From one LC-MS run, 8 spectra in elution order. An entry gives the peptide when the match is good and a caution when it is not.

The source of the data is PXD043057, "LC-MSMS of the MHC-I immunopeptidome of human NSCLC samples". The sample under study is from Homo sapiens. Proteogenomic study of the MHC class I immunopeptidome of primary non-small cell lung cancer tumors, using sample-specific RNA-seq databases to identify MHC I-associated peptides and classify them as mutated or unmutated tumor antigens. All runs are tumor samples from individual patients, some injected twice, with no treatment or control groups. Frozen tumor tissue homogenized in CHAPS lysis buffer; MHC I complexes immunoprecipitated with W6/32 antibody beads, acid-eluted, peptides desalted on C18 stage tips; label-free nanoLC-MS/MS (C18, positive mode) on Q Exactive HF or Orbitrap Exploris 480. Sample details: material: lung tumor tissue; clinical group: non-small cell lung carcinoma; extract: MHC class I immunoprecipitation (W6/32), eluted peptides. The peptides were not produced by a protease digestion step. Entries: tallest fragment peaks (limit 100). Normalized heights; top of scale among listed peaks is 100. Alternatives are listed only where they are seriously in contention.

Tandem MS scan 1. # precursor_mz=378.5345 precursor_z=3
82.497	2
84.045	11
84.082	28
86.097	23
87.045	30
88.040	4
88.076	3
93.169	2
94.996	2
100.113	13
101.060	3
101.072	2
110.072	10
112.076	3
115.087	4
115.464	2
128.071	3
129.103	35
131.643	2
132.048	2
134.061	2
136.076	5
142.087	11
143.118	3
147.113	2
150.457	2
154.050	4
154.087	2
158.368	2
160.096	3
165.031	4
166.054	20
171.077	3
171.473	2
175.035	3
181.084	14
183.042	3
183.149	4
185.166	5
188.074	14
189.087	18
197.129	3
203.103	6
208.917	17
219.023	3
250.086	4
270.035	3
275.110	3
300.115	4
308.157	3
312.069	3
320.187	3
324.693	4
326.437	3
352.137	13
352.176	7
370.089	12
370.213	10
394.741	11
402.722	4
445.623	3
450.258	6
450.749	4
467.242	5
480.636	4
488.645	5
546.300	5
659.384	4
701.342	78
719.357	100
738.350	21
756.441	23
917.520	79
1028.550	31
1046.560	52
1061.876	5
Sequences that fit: unknown
Precursor neutral mass: 1132.582 Da

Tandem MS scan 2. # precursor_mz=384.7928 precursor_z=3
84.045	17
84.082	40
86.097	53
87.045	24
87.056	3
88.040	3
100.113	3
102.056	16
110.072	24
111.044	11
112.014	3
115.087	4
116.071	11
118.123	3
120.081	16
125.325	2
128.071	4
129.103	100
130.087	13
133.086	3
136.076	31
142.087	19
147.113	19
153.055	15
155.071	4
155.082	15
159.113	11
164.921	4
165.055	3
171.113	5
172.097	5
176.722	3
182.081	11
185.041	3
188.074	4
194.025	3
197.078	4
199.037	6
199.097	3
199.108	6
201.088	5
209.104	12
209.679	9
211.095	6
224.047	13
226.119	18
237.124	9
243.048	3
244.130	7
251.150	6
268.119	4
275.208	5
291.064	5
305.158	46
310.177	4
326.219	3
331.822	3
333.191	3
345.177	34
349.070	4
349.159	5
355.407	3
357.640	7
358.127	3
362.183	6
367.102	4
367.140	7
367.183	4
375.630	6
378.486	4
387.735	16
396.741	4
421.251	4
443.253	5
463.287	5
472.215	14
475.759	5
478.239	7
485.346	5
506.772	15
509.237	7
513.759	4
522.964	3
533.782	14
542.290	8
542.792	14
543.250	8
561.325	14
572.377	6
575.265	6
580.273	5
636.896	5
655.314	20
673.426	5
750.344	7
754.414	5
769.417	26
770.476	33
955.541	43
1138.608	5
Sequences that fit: not identified
Precursor neutral mass: 1151.357 Da

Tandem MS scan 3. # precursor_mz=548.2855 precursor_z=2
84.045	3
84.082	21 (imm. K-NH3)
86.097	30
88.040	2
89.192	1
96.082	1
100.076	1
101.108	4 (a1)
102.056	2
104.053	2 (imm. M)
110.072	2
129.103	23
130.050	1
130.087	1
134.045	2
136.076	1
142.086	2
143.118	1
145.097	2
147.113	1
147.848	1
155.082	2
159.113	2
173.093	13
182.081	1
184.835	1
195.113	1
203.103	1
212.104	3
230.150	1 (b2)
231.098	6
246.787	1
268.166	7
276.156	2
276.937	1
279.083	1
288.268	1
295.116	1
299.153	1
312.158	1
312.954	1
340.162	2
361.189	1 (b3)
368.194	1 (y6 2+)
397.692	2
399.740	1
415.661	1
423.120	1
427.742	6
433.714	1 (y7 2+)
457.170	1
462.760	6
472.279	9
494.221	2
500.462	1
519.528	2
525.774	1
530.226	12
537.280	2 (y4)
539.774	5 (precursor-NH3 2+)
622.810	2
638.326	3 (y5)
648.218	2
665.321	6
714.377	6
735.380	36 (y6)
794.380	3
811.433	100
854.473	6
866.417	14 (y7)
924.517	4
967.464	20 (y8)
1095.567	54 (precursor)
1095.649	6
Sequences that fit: {"KTMPTTFNR": "fairly high"}
Chemical formula: C47H78N14O14S; Bonds covered: 5 of 8; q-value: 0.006; Precursor neutral mass: 1094.556 Da

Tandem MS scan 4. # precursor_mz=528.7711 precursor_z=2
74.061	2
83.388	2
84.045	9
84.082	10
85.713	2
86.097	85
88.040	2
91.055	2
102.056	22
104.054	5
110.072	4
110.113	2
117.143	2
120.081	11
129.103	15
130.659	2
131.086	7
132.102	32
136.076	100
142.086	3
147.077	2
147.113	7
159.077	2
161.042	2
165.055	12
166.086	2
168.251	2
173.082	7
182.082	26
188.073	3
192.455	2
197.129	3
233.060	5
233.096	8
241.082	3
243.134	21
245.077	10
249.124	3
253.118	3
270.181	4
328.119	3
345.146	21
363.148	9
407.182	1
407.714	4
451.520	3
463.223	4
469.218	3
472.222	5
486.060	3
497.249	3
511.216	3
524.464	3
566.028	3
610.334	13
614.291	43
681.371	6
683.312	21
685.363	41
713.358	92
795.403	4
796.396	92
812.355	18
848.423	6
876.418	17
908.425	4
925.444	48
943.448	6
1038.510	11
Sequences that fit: unknown
Precursor neutral mass: 1055.528 Da

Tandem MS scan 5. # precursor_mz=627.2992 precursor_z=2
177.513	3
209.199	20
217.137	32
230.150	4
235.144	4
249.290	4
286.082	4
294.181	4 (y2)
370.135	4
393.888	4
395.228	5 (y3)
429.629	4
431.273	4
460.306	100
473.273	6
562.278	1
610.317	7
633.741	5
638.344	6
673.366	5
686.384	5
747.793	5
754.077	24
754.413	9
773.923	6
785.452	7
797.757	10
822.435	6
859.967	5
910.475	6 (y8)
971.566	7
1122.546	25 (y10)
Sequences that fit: {"MPDEGVMVTKF": "fairly high"}
Chemical formula: C55H88N12O17S2; Bonds covered: 4 of 10; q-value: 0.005; Precursor neutral mass: 1252.584 Da

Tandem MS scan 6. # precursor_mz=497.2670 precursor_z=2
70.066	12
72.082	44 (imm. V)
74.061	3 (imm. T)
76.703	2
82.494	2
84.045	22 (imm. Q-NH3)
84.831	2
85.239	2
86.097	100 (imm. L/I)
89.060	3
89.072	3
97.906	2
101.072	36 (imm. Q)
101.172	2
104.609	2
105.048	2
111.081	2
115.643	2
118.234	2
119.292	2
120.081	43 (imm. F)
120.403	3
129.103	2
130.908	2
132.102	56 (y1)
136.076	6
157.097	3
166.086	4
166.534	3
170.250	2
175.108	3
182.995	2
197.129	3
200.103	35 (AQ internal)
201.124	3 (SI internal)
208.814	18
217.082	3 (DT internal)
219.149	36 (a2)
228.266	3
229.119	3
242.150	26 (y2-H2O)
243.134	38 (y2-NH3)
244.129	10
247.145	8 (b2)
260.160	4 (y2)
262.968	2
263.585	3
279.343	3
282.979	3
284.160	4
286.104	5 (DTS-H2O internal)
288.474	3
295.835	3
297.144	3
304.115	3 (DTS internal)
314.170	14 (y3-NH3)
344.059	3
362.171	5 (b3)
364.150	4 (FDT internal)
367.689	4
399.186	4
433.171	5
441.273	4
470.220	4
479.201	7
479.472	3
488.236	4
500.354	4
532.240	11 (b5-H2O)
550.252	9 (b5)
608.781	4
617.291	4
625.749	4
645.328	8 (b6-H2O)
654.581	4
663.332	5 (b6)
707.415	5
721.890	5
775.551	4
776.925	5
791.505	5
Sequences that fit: {"VFDTSIAQL": "fairly high"}
Chemical formula: C45H72N10O15; Bonds covered: 6 of 8; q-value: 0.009; Precursor neutral mass: 992.519 Da

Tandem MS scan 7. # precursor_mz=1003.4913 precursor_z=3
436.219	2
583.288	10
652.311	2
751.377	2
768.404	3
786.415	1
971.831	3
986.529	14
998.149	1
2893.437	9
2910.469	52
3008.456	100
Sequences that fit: not identified
Precursor neutral mass: 3007.452 Da

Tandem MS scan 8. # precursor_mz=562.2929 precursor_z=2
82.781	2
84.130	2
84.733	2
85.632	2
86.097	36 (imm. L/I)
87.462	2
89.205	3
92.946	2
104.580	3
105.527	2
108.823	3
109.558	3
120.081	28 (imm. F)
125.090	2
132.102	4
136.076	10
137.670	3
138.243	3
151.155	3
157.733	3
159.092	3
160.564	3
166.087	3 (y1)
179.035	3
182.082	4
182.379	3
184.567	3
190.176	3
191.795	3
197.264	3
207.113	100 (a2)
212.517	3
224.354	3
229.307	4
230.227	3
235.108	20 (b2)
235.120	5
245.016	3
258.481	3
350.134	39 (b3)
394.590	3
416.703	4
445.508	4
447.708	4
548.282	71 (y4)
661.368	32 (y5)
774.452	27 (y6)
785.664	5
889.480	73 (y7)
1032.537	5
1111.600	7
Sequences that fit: {"SFDLLPREF": "fairly high"}
Chemical formula: C53H78N12O15; Bonds covered: 5 of 8; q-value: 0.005; Precursor neutral mass: 1122.571 Da